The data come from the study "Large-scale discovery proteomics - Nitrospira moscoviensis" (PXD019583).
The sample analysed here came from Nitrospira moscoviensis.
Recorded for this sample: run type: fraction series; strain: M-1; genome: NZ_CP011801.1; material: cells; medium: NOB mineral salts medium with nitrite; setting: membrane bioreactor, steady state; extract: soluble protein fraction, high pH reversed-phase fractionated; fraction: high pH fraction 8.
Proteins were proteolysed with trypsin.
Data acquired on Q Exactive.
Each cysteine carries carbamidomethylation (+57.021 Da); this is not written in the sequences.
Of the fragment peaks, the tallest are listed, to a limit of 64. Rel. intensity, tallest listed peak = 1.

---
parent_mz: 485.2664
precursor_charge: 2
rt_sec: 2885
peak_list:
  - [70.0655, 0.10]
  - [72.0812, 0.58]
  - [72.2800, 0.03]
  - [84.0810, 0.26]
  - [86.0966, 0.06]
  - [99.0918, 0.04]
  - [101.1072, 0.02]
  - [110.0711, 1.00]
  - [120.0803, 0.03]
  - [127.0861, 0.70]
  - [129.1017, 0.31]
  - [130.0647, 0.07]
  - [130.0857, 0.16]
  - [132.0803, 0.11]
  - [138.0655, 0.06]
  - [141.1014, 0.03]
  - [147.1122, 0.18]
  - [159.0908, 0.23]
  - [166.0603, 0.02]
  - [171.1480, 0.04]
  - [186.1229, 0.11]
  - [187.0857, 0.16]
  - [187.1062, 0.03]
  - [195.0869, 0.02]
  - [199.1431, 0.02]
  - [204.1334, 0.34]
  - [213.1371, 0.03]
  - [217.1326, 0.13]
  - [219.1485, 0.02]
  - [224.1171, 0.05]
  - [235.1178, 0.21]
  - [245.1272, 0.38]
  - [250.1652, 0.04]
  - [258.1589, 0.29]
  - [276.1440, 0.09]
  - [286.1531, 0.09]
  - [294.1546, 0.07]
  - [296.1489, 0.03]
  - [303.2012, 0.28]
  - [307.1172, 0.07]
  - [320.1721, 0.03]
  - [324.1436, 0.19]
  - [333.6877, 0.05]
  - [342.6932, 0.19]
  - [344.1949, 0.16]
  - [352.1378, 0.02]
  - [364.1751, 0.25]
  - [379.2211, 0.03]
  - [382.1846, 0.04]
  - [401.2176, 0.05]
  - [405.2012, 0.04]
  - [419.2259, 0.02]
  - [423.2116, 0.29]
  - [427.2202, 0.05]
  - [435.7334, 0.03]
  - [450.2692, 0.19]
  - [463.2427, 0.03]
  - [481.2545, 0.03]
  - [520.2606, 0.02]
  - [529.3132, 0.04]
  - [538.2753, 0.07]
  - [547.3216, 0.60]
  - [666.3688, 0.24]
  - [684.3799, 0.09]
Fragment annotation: y1 +K = 147.1122, y2 +G = 204.1334, y6 = 684.3799, y6^2 = 342.6932, b2 +WV = 286.1531, y1-H2O = 129.1017, y1-NH3 = 130.0857, y2-H2O = 186.1229, y2-NH3 = 187.1062, y5-H2O = 538.2753, y6-H2O = 666.3688, y6-H2O^2 = 333.6877, a2 = 258.1589, immonium V = 72.0812, immonium K-NH3 = 84.0810, immonium K = 101.1072, immonium H = 110.0711, immonium W = 159.0908
Peptide call: WVKQSHGK, highly likely
Intensity explained: 46% | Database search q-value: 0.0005 | Order not fixed by the main ion series: W1-V2, K3-H6